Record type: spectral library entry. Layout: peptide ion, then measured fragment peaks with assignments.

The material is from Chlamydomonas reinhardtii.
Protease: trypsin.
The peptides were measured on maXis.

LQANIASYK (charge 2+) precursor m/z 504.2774
129.103 ; intensité 20
130.086 ; intensité 9 "y1-NH3+"
131.120 ; intensité 14
141.104 ; intensité 11
152.057 ; intensité 10
158.093 ; intensité 14
160.045 ; intensité 8
170.099 ; intensité 9
172.108 ; intensité 9
176.021 ; intensité 13
178.054 ; intensité 25
186.088 ; intensité 12
197.126 ; intensité 9
200.103 ; intensité 9
200.138 ; intensité 8
210.024 ; intensité 46
212.019 ; intensité 8
214.117 ; intensité 11
214.157 ; intensité 8 "a2+"
215.124 ; intensité 7
215.140 ; intensité 12
216.109 ; intensité 8
220.924 ; intensité 8
225.121 ; intensité 11 "b2-NH3+"
235.120 ; intensité 8
239.105 ; intensité 8
242.149 ; intensité 17 "b2+"
244.165 ; intensité 13
262.058 ; intensité 8
291.975 ; intensité 9
299.172 ; intensité 19
302.155 ; intensité 8
310.173 ; intensité 15 "y2+"
369.192 ; intensité 7
379.198 ; intensité 8 "y3-H2O+"
379.204 ; intensité 12
397.209 ; intensité 9 "y3+"
401.058 ; intensité 14
410.238 ; intensité 8
451.152 ; intensité 8
454.255 ; intensité 11
468.245 ; intensité 22 "y4+"
470.260 ; intensité 100
477.610 ; intensité 7
488.270 ; intensité 8
489.271 ; intensité 10
496.293 ; intensité 10
506.279 ; intensité 17
550.296 ; intensité 7
568.270 ; intensité 8
583.330 ; intensité 8
617.373 ; intensité 10
633.362 ; intensité 8
695.362 ; intensité 9 "y6+"
697.425 ; intensité 16
698.429 ; intensité 18
761.427 ; intensité 10
766.403 ; intensité 24 "y7+"
796.490 ; intensité 7
812.398 ; intensité 10
877.452 ; intensité 13 "y8-NH3+"
894.455 ; intensité 13 "y8+"
970.540 ; intensité 8
971.547 ; intensité 12
Confidence: 0.99

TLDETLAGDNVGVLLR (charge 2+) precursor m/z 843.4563
169.134 ; intensité 13
175.121 ; intensité 25 "y1+"
185.164 ; intensité 17 "internal VL-CO"
187.066 ; intensité 8
187.144 ; intensité 76 "a2+"
188.153 ; intensité 10
188.161 ; intensité 7
210.024 ; intensité 8
213.159 ; intensité 28 "internal VL"
215.138 ; intensité 23 "b2+"
217.077 ; intensité 14
227.172 ; intensité 9
229.117 ; intensité 17 "internal LD"
245.075 ; intensité 24 "internal DE"
253.152 ; intensité 10
256.164 ; intensité 10 "internal VGV"
269.114 ; intensité 9
269.156 ; intensité 10
269.173 ; intensité 8
312.154 ; intensité 13 "b3-H2O+"
328.116 ; intensité 31 "internal DET-H2O"
330.165 ; intensité 28 "b3+"
346.125 ; intensité 21 "internal DET"
347.120 ; intensité 7
358.134 ; intensité 7 "internal AGDN"
358.162 ; intensité 12 "internal LDE"
369.211 ; intensité 8
370.221 ; intensité 7
397.214 ; intensité 9
401.285 ; intensité 16 "y3+"
401.342 ; intensité 8
411.152 ; intensité 10
413.195 ; intensité 12
447.168 ; intensité 8
457.205 ; intensité 10
459.209 ; intensité 14 "b4+"
499.290 ; intensité 9
509.247 ; intensité 8
512.242 ; intensité 8
514.231 ; intensité 10
524.231 ; intensité 18
537.233 ; intensité 7
542.251 ; intensité 33 "b5-H2O+"
557.375 ; intensité 11 "y5+"
560.259 ; intensité 8 "b5+"
655.335 ; intensité 19 "b6-H2O+"
656.446 ; intensité 18 "y6+"
739.393 ; intensité 17
770.485 ; intensité 42 "y7+"
771.502 ; intensité 10
885.529 ; intensité 10 "y8+"
942.532 ; intensité 86 "y9+"
943.821 ; intensité 9
944.721 ; intensité 8
1013.574 ; intensité 100 "y10+"
1086.580 ; intensité 10
1108.083 ; intensité 8
1108.591 ; intensité 14
1126.656 ; intensité 21 "y11+"
1227.714 ; intensité 20 "y12+"
1356.740 ; intensité 11 "y13+"
1471.746 ; intensité 8
1471.792 ; intensité 10 "y14+"
1472.769 ; intensité 10
Confidence: 0.99